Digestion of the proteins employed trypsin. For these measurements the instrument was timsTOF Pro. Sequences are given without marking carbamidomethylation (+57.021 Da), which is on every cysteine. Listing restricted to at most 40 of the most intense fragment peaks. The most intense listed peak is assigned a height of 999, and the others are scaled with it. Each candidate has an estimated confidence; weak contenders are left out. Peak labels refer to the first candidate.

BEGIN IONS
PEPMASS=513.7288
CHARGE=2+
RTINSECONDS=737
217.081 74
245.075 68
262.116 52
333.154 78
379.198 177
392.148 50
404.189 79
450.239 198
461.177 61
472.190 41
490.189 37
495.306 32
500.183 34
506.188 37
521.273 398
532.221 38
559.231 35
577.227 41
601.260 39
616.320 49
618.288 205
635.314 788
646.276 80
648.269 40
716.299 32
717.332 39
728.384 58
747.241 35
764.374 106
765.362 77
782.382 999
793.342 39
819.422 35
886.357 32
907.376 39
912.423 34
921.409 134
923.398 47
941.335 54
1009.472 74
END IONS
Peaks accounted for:
379.198 → y3 +MTK
450.239 → y4 +A
521.273 → y5 +A
635.314 → y6 +N
782.382 → y7 +F
245.075 → b2 +DE
392.148 → b3 +F
506.188 → b4 +N
577.227 → b5 +A
648.269 → b6 +A
618.288 → y6-NH3
764.374 → y7-H2O
765.362 → y7-NH3
217.081 → a2
262.116 → internal FN
333.154 → internal FNA
404.189 → internal FNAA
Possible peptides:
  DEFNAAMTK (99%)
Calculated monoisotopic mass: 1025.4488 Da | Mass error: -5.6 ppm | Explained intensity: 76% | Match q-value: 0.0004 | Protein: Methyl-accepting chemotaxis protein McpR, putative (CC_2810, Q9A4M0) | Protein positions: 156-164 | Taxon: Caulobacter vibrioides | Measured neutral mass: 1025.443 Da